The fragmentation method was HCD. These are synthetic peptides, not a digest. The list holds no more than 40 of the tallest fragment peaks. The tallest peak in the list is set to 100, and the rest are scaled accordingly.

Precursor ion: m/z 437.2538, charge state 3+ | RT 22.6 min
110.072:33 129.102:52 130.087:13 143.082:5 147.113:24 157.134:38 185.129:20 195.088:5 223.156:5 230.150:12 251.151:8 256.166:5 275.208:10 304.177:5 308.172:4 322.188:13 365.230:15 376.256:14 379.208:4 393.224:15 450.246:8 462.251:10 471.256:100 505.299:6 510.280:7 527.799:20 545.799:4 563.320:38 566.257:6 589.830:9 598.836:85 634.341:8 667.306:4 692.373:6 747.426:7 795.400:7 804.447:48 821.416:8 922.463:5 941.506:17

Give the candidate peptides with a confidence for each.
IAALHGLEETKK
Confidence: very high
Next best: -

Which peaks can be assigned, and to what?
y1 = 147.113 | y2 = 275.208 | y3 = 376.256 | y4 = 505.299 | y5 = 634.341 | y6 = 747.426 | y7 = 804.447 | y8 = 941.506 | y8++ = 471.256 | y9++ = 527.799 | y11++ = 598.836 | b2 = 185.129 | b3 = 256.166 | y1-H2O = 129.102 | y1-NH3 = 130.087 | y8-H2O++ = 462.251 | y11-H2O++ = 589.830 | a2 = 157.134 | internal-AA = 143.082 | internal-HG = 195.088 | internal-LH-CO = 223.156 | internal-TK = 230.150 | internal-LH = 251.151 | internal-LHG = 308.172 | internal-ALH = 322.188 | internal-ALHG = 379.208 | internal-AALH = 393.224 | immonium H = 110.072

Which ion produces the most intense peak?
The peak at m/z 471.256 belongs to y8++, i.e. the last 8 residues (HGLEETKK), charge 2+.